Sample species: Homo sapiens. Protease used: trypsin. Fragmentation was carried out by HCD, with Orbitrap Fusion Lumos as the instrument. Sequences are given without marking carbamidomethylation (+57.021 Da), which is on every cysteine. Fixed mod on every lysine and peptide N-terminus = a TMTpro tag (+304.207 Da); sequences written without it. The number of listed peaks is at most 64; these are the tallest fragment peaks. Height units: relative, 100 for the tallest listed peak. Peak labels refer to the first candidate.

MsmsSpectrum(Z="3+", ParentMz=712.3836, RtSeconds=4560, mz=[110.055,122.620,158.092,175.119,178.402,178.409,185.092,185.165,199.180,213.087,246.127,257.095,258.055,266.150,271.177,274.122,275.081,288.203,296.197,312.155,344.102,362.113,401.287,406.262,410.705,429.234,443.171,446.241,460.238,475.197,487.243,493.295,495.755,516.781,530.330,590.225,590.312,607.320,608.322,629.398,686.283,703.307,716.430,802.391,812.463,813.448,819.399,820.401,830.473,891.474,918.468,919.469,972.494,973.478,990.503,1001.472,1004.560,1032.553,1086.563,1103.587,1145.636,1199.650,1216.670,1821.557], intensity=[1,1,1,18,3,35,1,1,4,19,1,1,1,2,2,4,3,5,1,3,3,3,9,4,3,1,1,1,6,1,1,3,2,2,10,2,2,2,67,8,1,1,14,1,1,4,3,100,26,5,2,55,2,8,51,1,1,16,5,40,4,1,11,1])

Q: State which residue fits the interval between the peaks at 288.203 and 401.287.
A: The gap is 113.084, which matches leucine or isoleucine (L/I), residue mass 113.084.

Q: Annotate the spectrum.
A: 175.119 [y1 +R]; 288.203 [y2 +I]; 401.287 [y3 +L]; 530.330 [y4 +E]; 629.398 [y5 +V]; 716.430 [y6 +S]; 830.473 [y7 +N]; 990.503 [y8 +C]; 495.755 [y8^2]; 1103.587 [y9 +L]; 1216.670 [y10 +I]; 406.262 [b1 +T]; 493.295 [b2 +S]; 608.322 [b3 +D]; 820.401 [b5 +PD]; 919.469 [b6 +V]; 1032.553 [b7 +I]; 1145.636 [b8 +L]; 158.092 [y1-NH3]; 271.177 [y2-NH3]; 812.463 [y7-H2O]; 813.448 [y7-NH3]; 972.494 [y8-H2O]; 973.478 [y8-NH3]; 487.243 [y8-NH3^2]; 1086.563 [y9-NH3]; 1199.650 [y10-NH3]; 590.312 [b3-H2O]; 802.391 [b5-H2O]; 891.474 [a6]; 1004.560 [a7]; 185.092 [internal DP-CO]; 213.087 [internal DP]; 246.127 [internal LC-CO]; 274.122 [internal LC]; 275.081 [internal CN]; 312.155 [internal PDV]; 344.102 [internal CNS-H2O]; 362.113 [internal CNS]; 429.234 [internal SVEL]; 475.197 [internal LCNS]

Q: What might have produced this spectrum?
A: TSDPDVILCNSVELIR [0.99]

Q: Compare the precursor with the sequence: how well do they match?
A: The m/z should be 712.3828 in theory, so the error is +1.2 ppm.

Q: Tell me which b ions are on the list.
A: b1, b2, b3, b5, b6, b7 and b8.